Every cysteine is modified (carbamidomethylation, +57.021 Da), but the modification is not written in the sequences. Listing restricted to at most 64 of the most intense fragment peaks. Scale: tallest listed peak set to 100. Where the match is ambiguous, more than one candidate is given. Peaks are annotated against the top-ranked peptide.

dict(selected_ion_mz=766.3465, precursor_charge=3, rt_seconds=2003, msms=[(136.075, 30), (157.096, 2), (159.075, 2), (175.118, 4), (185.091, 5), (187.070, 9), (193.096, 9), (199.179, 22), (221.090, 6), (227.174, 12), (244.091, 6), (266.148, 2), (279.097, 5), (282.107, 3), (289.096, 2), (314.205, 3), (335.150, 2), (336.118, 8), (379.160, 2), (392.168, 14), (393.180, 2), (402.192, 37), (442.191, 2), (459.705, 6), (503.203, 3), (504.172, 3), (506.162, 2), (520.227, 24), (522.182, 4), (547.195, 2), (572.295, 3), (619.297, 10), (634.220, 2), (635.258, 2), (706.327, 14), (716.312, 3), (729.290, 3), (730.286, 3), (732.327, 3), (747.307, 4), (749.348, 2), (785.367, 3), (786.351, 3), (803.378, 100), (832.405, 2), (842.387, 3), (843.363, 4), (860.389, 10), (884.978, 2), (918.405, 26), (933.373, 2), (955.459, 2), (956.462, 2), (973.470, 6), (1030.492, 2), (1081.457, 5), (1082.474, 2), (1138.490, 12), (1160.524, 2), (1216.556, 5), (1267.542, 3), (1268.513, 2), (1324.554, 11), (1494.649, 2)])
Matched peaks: y1 at 175.118; y2 at 335.150; y3 at 392.168; y4 at 520.227; y5 at 619.297; y6 at 706.327; y7 at 803.378; y7 2+ at 402.192; y8 at 918.405; y8 2+ at 459.705; y9 at 1081.457; y10 at 1138.490; y12 at 1324.554; b2 at 227.174; b3 at 314.205; b6 at 572.295; b7 at 732.327; b8 at 860.389; b9 at 973.470; b10 at 1030.492; b12 at 1216.556; b14 at 1494.649; y4-NH3 at 503.203; y7-H2O at 785.367; y7-NH3 at 786.351; b8-NH3 at 843.363; b9-H2O at 955.459; a2 at 199.179; int(PS-CO) at 157.096; int(GE-CO) at 159.075; int(PS) at 185.091; int(GE) at 187.070; int(GY-CO) at 193.096; int(GY) at 221.090; int(GEG) at 244.091; int(YD) at 279.097; int(CQ) at 289.096; int(GYD) at 336.118; Y immonium at 136.075
Rank 1: LISSGNCQLGEGYDPSVQGCR
ID confidence: 0.99
Modified residues: only the fixed ones
Chemical formula: C93H149N29O35S2
Calculated monoisotopic mass: 2296.0212 Da
Explained intensity: 87%
From protein: Chitin-binding domain protein cbd-1 (cbd-1, O45599)
Order not shown by the fragments: S4-N6

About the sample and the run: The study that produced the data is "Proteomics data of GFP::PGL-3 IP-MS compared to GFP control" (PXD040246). Sample species: Caenorhabditis elegans. Sample details: material: embryos; treatment: heat stress (26 °C); extract: GFP-Trap immunoprecipitation. The sample was digested using trypsin. MS/MS on Orbitrap Exploris 480, fragmentation by HCD.